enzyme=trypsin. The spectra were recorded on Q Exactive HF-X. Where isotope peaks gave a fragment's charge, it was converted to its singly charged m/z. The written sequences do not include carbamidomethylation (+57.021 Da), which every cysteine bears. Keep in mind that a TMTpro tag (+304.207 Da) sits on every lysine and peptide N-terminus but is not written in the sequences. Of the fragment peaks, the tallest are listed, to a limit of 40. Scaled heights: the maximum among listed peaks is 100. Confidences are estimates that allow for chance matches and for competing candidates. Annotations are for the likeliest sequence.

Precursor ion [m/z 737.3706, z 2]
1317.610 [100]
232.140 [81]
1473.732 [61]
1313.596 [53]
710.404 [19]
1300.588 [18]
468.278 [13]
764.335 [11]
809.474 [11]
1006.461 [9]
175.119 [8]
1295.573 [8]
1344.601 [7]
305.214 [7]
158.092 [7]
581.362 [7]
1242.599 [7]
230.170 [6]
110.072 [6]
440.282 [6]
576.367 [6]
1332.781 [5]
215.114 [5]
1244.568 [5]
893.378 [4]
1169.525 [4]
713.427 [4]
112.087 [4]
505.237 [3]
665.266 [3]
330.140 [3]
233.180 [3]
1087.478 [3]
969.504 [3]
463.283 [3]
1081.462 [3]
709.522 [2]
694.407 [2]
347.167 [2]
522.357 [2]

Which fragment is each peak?
112.087 -> immonium R-17 | 158.092 -> y1-17 | 175.119 -> y1 | 215.114 -> y2-17 | 232.140 -> y2 | 305.214 -> tag ion | 330.140 -> y3-17 | 347.167 -> y3 | 440.282 -> a1 | 468.278 -> b1 | 505.237 -> y5 | 581.362 -> b2 | 665.266 -> y6 | 710.404 -> b3 | 764.335 -> y7 | 809.474 -> b4 | 893.378 -> y8 | 969.504 -> b5 | 1006.461 -> y9 | 1242.599 -> b8 | 1473.732 -> p

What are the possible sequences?
YLEVCSADGR [confident]

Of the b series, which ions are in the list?
b1, b2, b3, b4, b5 and b8.

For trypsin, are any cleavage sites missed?
Missed cleavages: none.

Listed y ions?
y1, y2, y3, y5, y6, y7, y8 and y9.